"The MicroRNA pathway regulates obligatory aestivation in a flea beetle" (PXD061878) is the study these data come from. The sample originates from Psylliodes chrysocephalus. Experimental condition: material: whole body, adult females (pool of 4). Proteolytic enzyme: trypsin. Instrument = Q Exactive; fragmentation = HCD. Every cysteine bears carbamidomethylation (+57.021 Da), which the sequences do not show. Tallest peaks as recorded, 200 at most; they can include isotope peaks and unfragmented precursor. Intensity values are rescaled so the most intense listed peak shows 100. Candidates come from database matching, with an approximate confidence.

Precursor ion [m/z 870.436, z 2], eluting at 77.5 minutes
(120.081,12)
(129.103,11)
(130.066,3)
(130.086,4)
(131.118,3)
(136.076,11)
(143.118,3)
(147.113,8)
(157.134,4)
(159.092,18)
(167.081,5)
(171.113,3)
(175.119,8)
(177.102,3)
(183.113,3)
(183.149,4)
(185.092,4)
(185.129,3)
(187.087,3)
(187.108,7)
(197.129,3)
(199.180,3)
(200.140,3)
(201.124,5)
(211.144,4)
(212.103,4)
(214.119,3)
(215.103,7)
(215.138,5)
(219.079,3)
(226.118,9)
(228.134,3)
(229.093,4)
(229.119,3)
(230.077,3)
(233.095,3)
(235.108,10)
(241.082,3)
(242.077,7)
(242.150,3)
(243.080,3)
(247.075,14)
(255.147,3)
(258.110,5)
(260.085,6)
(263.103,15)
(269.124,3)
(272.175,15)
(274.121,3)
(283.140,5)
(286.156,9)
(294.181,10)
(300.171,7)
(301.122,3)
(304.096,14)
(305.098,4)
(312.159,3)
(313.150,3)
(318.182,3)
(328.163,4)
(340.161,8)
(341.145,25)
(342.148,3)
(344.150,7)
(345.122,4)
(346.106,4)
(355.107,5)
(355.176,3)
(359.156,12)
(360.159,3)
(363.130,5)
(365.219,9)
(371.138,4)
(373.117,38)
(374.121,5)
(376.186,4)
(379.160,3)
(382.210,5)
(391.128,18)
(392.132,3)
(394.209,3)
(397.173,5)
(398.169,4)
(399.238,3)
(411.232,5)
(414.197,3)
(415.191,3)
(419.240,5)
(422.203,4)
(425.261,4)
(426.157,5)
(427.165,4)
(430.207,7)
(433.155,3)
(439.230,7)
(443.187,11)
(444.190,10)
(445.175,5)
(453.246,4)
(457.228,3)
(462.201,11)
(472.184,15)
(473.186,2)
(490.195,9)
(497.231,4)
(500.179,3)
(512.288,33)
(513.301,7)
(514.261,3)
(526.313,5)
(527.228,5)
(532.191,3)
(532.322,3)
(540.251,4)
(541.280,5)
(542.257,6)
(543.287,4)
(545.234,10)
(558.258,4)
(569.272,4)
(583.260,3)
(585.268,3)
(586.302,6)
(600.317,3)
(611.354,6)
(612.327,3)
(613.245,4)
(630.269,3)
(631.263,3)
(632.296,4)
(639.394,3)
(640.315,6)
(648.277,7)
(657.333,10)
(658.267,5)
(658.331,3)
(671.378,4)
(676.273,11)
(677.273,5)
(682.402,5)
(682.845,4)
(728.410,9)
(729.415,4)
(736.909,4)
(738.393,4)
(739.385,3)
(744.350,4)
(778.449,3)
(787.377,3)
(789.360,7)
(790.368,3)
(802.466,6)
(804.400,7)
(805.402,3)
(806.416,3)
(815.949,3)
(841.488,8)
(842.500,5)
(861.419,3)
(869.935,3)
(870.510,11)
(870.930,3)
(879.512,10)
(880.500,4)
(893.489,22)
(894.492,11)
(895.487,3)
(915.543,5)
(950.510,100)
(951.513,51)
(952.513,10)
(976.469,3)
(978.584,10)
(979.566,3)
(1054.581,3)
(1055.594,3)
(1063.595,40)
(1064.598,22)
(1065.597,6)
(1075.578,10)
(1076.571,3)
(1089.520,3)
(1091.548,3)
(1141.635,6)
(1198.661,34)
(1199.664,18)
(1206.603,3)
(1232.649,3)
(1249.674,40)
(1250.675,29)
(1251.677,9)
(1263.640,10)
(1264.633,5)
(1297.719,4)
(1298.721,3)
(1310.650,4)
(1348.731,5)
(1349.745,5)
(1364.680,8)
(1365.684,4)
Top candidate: MDGSVWIGPNAVFAFK as its M+1 isotope, fairly high, 90%
Molecular formula: C82H119N19O21S
Monoisotopic mass: 1737.8549 Da
Intensity explained: 53%
Precursor neutral mass: 1738.857 Da (M+1 peak)
Order not fixed by the main ion series: M1-D2, P9-A11
Interpreted peaks: y9 (950.510), y9 isotope (951.513), y10 (1063.595), y11 (1249.674), b4-H2O (373.117), y4 (512.288), y11 isotope (1250.675), y10 isotope (1064.598), y8 (893.489), W immonium (159.092), b4 (391.128), int WI-CO (272.175), b5-H2O (472.184), b3 (304.096), b2 (247.075), F immonium (120.081), int DGSV (359.156), y8 isotope (894.492), y1-H2O (129.103), a5 (462.201), b6 (676.273), y9 2nd isotope (952.513), y2 (294.181), int VW (286.156), y11 2nd isotope (1251.677), y3 (365.219), b5 (490.195), int GPNA (340.161), y1 (147.113), int DGS-H2O (242.077), int SV (187.108), int GSVW (430.207), b7 (789.360), int WI (300.171), a6 (648.277), y5 (611.354), int DGS (260.085), y10 2nd isotope (1065.597), b6-H2O (658.267), y12 (1348.731), int IGPN (382.210), int PNA (283.140), b6 isotope (677.273), a4 (363.130), b4-H2O isotope (374.121), y12 isotope (1349.745), y1-NH3 (130.086), b3 isotope (305.098), int PN (212.103), y14-NH3 2+ (738.393), b7 isotope (790.368), int IG (171.113), int DGSV isotope (360.159), y11-NH3 (1232.649), p-NH3 2+ (861.419), p 2+ (869.935), a2 (219.079), int IG-CO (143.118), b4 isotope (392.132), int AVF (318.182), int VWI (399.238), int PNAVFA (600.317), int DGS-H2O isotope (243.080), int GPN (269.124), b5-H2O isotope (473.186)